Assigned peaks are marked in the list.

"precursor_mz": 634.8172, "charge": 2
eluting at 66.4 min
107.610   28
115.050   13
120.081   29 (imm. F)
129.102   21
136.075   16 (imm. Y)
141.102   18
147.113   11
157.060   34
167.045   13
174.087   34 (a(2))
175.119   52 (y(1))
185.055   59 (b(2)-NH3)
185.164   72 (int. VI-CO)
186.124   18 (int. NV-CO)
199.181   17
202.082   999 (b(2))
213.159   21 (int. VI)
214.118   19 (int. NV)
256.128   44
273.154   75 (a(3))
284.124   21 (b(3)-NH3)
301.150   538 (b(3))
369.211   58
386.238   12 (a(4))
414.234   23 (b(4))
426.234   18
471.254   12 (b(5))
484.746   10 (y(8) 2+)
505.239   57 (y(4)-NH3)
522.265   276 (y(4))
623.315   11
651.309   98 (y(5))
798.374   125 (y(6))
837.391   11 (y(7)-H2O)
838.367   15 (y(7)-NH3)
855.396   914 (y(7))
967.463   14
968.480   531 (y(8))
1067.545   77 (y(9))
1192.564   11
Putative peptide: SNVIGFEPSYR (99%)
Molecular formula: C57H85N15O18
Theoretical neutral mass: 1267.6197 Da
Error: +0.1 ppm
Share of listed intensity explained: 93%
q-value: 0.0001
Taxon: Marchantia polymorpha
Residues the ladder does not order: S1-N2, P8-Y10

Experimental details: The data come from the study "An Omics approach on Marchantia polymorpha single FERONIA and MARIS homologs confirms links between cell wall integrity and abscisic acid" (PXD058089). Sample from Marchantia polymorpha. For digestion, trypsin was used. The fragmentation method was HCD, and the measurements were made on Q Exactive Plus.